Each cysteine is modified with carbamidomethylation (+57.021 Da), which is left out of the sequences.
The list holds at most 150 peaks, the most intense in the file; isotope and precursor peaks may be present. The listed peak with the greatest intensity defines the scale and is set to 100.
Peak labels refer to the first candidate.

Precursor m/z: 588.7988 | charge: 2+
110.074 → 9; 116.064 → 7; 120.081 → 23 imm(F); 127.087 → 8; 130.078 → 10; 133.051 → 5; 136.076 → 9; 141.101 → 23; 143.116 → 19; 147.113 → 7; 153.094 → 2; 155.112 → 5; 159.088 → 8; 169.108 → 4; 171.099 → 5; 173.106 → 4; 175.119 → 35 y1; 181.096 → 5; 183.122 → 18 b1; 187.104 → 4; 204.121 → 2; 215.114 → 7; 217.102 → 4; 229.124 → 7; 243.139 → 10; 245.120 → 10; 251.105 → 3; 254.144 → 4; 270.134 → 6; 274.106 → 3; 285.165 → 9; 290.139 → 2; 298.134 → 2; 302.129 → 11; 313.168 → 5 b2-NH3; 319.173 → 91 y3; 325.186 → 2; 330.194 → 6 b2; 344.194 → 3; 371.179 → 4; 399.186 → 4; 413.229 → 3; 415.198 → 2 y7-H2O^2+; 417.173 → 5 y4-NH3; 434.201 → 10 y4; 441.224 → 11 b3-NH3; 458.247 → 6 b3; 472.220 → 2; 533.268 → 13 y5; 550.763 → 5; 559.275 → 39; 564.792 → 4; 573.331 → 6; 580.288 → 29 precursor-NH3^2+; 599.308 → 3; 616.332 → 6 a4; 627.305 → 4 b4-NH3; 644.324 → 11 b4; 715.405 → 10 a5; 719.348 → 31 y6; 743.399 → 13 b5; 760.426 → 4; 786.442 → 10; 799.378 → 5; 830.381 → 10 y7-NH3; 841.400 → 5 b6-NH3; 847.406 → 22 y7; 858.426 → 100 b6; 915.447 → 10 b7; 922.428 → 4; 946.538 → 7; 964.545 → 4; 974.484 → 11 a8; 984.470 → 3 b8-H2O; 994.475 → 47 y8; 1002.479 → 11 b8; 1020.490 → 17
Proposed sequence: (+26)-RFQWVDGSR
Estimated confidence: 85%
Other candidates: none close
PTMs: an acetaldehyde adduct on the N-terminus; Matched intensity: 62%; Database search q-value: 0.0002; Source protein: Bone marrow proteoglycan (PRG2, P13727); Position in protein: 171-179; Neutral mass: 1175.583 Da

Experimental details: The sample was sourced from Homo sapiens. Conditions of this sample: material: amniotic fluid. Protease used: trypsin. Data acquired on Orbitrap Exploris 480.